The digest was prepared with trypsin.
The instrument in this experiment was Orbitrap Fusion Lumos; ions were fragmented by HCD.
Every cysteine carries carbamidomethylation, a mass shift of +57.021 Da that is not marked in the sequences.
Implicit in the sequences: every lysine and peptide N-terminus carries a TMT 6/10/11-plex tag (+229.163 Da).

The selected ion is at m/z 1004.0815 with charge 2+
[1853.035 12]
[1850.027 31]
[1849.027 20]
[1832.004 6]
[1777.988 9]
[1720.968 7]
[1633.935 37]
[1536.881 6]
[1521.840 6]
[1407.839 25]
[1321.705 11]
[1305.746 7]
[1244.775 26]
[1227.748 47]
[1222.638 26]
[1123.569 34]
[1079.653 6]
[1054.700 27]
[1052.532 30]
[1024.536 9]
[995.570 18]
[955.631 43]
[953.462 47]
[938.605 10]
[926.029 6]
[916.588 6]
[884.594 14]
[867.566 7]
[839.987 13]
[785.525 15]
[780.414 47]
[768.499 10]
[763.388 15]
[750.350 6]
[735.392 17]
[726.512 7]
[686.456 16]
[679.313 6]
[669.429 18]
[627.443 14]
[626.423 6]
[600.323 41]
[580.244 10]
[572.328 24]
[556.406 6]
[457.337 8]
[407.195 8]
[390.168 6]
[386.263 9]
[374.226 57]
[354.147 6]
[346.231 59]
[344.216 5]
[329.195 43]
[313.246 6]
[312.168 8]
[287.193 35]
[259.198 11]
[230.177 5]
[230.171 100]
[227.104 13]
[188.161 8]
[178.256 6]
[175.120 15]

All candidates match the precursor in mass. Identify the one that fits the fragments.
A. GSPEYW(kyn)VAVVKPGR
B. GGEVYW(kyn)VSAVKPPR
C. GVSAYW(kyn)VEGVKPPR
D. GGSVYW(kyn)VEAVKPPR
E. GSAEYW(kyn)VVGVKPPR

A, which is GSPEYW(kyn)VAVVKPGR.

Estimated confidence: fairly confident, 90%
Assigned peaks: {"175.120": "y1", "329.195": "y3", "686.456": "y4", "785.525": "y5", "884.594": "y6", "955.631": "y7", "1054.700": "y8", "1244.775": "y9", "1407.839": "y10", "1536.881": "y11", "1633.935": "y12", "1720.968": "y13", "287.193": "b1", "374.226": "b2", "600.323": "b4", "763.388": "b5", "953.462": "b6", "1052.532": "b7", "1123.569": "b8", "1222.638": "b9", "1321.705": "b10", "839.987": "b11(2+)", "312.168": "y3-NH3", "669.429": "y4-NH3", "768.499": "y5-NH3", "867.566": "y6-NH3", "938.605": "y7-NH3", "1227.748": "y9-NH3", "259.198": "a1", "346.231": "a2", "572.328": "a4", "735.392": "a5", "1024.536": "a7", "995.570": "parent-NH3(2+)", "227.104": "PE internal", "354.147": "YW(kyn) internal", "390.168": "PEY internal", "457.337": "VK internal", "556.406": "VVK internal", "580.244": "PEYW(kyn) internal", "627.443": "AVVK internal", "679.313": "PEYW(kyn)V internal", "750.350": "PEYW(kyn)VA internal", "230.171": "intact tag"}